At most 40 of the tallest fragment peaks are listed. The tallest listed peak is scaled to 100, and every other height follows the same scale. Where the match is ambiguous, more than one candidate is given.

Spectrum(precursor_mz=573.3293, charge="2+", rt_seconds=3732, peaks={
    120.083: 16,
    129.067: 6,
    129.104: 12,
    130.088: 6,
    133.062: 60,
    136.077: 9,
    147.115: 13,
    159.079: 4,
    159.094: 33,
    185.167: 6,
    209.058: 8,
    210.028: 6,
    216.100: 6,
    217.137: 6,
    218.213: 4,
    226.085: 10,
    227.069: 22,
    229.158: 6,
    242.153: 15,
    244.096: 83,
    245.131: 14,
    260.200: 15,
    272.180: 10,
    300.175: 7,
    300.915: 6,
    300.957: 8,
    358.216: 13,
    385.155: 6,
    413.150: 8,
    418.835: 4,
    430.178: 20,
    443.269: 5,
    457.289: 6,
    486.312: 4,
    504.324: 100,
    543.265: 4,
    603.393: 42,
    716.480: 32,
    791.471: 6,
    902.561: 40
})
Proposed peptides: {"DQWIVPFLK": "confident"}
Modifications: none; Calculated monoisotopic mass: 1144.6281 Da; Precursor error: +13.9 ppm; Share of listed intensity explained: 77%; Bond coverage: 6 of 8; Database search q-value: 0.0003; Precursor neutral mass: 1144.644 Da; Order not shown by the fragments: D1-Q2, P6-F7
What each peak is: y4 at 504.32; b2 at 244.10; y5 at 603.39; y7 at 902.56; immonium W at 159.09; y6 at 716.48; b2-NH3 at 227.07; b3 at 430.18; immonium F at 120.08; y2 at 260.20; internal-PF at 245.13; internal-PFL at 358.22; y1 at 147.12; y1-H2O at 129.10; b2-H2O at 226.09; internal-WI-CO at 272.18; b3-NH3 at 413.15; internal-WI at 300.18; a2 at 216.10; y1-NH3 at 130.09; internal-PF-CO at 217.14; internal-IVPF at 457.29; y7-NH3++ at 443.27; b4 at 543.27; y4-H2O at 486.31

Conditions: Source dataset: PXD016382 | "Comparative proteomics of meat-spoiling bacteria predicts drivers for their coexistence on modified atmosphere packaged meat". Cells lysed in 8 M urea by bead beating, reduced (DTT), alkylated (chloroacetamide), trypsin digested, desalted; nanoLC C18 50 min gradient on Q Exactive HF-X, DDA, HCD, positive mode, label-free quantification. The sample: material: bacterial cells; medium: meat simulation medium; time: exponential growth phase. The proteins had been digested by trypsin. MS2 spectra: HCD, acquired on Q Exactive HF-X.